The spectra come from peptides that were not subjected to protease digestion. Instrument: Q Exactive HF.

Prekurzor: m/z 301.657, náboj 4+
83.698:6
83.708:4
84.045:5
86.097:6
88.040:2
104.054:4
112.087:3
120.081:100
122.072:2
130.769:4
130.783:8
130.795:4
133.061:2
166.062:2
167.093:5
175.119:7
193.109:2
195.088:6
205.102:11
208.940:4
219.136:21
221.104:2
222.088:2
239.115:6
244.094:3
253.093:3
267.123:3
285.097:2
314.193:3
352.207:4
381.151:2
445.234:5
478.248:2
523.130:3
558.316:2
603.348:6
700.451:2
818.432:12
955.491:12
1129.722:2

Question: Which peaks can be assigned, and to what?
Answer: 84.045 is immonium Q-NH3; 86.097 is immonium L/I; 88.040 is immonium D; 104.054 is immonium M; 112.087 is immonium R-NH3; 120.081 is immonium F; 175.119 is y1; 221.104 is internal TH-H2O; 239.115 is internal TH; 244.094 is internal DQ; 253.093 is internal HD; 314.193 is y2-NH3; 352.207 is y5++; 381.151 is internal HDQ; 445.234 is y3-NH3; 478.248 is y7++; 558.316 is y4-NH3; 818.432 is y6; 955.491 is y7

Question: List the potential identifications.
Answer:
#1 FTHDQIMRR (prob. 99%)

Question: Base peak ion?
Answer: m/z 120.081 is due to immonium F, that is, the immonium ion of phenylalanine.

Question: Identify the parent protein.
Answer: Akirin-1 (AKIRIN1, Q9H9L7), residues 174 to 182; it is shared, with other genes numbering 1.